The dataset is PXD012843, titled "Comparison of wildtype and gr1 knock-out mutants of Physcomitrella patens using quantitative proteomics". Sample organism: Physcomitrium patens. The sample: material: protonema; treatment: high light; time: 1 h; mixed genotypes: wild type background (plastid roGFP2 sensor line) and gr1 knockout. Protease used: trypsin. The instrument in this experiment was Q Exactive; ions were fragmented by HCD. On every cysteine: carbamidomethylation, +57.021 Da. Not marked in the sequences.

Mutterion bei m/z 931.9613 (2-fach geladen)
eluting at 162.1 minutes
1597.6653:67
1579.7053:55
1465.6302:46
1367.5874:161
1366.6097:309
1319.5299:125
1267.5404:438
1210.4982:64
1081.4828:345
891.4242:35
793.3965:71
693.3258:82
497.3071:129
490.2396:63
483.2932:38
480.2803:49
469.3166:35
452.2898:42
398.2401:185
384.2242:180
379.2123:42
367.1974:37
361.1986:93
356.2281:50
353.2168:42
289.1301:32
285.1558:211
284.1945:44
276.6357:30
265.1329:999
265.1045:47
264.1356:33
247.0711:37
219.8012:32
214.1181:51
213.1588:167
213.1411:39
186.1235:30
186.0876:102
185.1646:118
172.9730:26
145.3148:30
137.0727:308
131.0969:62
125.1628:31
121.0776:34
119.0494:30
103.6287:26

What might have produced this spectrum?
IVANVVGEPTMFDEWR (prob. 99%)

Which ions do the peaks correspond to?
1267.5404 y10+; 1081.4828 y8+; 1366.6097 y11+; 285.1558 int VAN; 398.2401 b4+; 384.2242 int VANV; 213.1588 b2+; 497.3071 b5+; 185.1646 a2+; 361.1986 y2+; 1210.4982 y9+; 490.2396 y3+; 1579.7053 y13+; 480.2803 b5-NH3+; 284.1945 b3+

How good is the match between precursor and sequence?
The calculated m/z is 931.9589, so the error is +2.6 ppm.

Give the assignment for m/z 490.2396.
Ion y3+ is the peak at m/z 490.2396: the last 3 residues (EWR), charge 1+.